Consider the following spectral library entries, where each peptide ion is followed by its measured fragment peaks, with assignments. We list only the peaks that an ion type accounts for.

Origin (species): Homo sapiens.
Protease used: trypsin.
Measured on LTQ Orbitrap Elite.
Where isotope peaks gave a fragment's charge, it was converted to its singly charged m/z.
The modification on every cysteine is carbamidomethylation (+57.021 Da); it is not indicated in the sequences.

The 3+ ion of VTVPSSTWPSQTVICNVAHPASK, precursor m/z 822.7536
[173.129, 12] "a2+"
[183.113, 38] "b2-H2O+"
[185.093, 5] "int PS"
[201.124, 17] "b2+"
[282.181, 35] "b3-H2O+"
[373.171, 6] "int PSST"
[402.235, 31] "y4+"
[539.295, 7] "y5+"
[559.252, 19] "int PSSTW"
[610.331, 11] "y6+"
[948.485, 7] "y17++"
[983.467, 32] "y9+"
[991.988, 10] "y18++"
[1035.510, 14] "y19++"
[1084.038, 83] "y20++"
[1096.558, 10] "y10+"
[1296.682, 5] "y12+"
[1608.818, 100] "y15+"
[1794.894, 25] "y16+"
[2149.041, 11] "y20-H2O+"
[2167.061, 77] "y20+"
[2266.136, 20] "y21+"
Confidence: 99%